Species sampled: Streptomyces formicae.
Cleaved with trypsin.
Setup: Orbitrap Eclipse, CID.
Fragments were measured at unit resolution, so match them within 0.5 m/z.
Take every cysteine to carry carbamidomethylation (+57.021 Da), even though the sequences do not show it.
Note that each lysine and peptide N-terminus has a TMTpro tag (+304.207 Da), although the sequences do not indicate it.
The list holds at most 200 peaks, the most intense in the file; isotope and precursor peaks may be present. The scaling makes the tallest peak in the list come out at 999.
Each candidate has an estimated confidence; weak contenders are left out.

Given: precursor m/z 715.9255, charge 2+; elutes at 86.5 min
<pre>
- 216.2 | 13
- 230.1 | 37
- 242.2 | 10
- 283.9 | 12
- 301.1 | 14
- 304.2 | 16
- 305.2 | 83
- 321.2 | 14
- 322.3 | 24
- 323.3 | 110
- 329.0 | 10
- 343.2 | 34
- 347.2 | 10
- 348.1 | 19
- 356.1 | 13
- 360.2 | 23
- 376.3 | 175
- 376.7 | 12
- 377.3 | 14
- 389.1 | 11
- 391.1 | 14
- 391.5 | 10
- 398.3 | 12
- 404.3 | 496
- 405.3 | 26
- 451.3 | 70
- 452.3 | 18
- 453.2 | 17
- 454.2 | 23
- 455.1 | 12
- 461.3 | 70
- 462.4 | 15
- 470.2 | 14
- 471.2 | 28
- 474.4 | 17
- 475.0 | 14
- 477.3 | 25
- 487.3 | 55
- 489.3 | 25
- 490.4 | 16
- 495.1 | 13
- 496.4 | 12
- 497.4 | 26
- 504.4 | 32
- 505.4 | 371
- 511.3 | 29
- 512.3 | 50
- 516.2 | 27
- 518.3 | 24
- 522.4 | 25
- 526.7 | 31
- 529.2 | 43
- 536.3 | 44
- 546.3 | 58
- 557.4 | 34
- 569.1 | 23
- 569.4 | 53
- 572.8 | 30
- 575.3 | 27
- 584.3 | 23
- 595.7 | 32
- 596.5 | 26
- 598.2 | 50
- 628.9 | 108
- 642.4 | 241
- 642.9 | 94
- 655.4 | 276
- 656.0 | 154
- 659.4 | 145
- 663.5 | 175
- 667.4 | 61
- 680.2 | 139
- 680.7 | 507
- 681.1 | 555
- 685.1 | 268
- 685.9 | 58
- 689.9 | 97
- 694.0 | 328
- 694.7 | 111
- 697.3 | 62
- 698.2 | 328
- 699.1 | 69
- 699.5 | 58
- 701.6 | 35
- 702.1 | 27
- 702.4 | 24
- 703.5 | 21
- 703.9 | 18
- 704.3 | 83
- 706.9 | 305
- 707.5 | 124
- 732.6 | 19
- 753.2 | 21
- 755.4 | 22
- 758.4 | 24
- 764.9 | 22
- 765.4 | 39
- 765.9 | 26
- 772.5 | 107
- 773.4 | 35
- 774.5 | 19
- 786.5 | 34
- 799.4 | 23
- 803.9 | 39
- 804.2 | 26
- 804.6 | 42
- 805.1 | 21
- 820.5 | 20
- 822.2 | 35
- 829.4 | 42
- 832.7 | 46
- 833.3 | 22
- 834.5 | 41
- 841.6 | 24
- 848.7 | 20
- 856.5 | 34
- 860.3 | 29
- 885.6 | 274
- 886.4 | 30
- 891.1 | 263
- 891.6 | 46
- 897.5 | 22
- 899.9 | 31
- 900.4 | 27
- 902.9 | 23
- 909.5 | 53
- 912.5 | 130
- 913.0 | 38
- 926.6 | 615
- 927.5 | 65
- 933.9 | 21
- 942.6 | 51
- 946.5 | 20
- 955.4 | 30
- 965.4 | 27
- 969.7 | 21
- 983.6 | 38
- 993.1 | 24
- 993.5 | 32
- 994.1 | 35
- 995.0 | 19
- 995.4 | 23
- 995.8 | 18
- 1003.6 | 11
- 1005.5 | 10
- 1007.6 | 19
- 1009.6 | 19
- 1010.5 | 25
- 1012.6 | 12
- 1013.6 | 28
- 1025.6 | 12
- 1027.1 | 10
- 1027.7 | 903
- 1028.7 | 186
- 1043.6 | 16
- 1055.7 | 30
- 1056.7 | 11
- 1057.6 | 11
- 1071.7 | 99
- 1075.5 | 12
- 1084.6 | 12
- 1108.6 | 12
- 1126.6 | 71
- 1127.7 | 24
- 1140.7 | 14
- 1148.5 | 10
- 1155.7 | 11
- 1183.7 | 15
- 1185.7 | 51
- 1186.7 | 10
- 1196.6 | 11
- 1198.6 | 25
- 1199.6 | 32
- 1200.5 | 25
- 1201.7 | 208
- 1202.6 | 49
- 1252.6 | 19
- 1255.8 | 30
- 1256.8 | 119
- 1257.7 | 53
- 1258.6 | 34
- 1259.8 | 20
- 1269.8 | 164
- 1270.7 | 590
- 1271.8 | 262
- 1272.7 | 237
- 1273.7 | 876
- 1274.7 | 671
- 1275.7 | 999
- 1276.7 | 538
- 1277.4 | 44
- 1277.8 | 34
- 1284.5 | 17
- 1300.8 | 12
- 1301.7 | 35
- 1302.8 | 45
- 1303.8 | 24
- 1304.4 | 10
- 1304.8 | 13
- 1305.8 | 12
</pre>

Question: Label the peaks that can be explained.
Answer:
- 360.2: y(3)
- 546.3: y(4)
- 659.4: y(5)
- 829.4: y(7)
- 926.6: y(8)
- 1027.7: y(9)
- 404.3: b(1)
- 505.4: b(2)
- 772.5: b(5)
- 885.6: b(6)
- 1071.7: b(7)
- 1185.7: b(8)
- 1256.8: b(9)
- 642.4: y(5)-NH3
- 1010.5: y(9)-NH3
- 487.3: b(2)-H2O
- 376.3: a(1)
- 477.3: a(2)
- 706.9: precursor-H2O^2
- 405.3: b(1) iso1
- 773.4: b(5) iso1
- 886.4: b(6) iso1
- 927.5: y(8) iso1
- 1028.7: y(9) iso1
- 1186.7: b(8) iso1
- 1257.7: b(9) iso1

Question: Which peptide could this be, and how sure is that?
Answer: VTPLGLWNAR
Estimated confidence: 99%
Other possibilities: none

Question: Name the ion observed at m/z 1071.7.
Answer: The annotation at m/z 1071.7 is b(7), which stands for the first 7 residues (VTPLGLW), charge 1+.